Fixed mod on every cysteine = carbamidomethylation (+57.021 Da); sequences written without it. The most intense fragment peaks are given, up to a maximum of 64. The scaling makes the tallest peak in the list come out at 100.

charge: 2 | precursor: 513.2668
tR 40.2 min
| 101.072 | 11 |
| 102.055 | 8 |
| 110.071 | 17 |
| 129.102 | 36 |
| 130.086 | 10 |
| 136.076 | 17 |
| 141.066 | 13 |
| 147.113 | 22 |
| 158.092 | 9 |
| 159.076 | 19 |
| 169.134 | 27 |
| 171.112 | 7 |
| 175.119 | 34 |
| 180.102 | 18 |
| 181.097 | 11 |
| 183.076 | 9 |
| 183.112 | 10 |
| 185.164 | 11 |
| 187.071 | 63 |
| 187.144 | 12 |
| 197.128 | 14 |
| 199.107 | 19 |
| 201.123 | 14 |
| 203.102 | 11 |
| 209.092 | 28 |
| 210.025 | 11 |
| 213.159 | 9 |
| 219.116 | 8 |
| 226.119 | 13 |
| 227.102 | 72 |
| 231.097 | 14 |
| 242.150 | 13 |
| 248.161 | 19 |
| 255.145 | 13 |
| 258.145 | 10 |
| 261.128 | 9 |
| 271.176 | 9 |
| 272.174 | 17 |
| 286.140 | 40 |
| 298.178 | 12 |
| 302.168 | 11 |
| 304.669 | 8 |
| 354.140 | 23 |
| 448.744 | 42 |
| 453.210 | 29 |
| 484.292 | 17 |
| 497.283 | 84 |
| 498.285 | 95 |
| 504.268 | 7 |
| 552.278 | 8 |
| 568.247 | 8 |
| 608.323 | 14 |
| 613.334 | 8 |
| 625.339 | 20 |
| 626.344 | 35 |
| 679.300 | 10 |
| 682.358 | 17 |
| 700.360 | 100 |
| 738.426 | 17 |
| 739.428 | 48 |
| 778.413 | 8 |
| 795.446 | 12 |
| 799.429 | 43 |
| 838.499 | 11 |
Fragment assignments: y1 +K = 147.113 | y2 +T = 248.161 | y4 +HV = 484.292 | y5 +E = 613.334 | y6 +S = 700.360 | y7 +V = 799.429 | y8 2+ +P = 448.744 | b2 +(+27.99)-TP = 227.102 | b6 = 679.300 | y1-H2O = 129.102 | y1-NH3 = 130.086 | y6-H2O = 682.358 | b2-H2O = 209.092 | a1 = 102.055 | a2 = 199.107 | a3 = 298.178 | parent-H2O 2+ = 504.268 | internal SEH = 354.140 | internal VSEH = 453.210 | imm H = 110.071
Sequences that fit:
- (+27.99)-TPVSEHVTK	favoured, 65%
- T(+27.99)PVSEHVTK	outside chance, 25%
These differ only in where the modification sits.
Taxon: Mus musculus
Observed mass: 1024.519 Da

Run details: The sample originates from Mus musculus. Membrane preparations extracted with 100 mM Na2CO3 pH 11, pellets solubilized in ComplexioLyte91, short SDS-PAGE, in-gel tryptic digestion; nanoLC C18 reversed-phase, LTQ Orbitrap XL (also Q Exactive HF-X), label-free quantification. Sample details: genotype: wild type; material: heart; extract: integral membrane fraction (carbonate-extracted); time: adult. Digest: trypsin.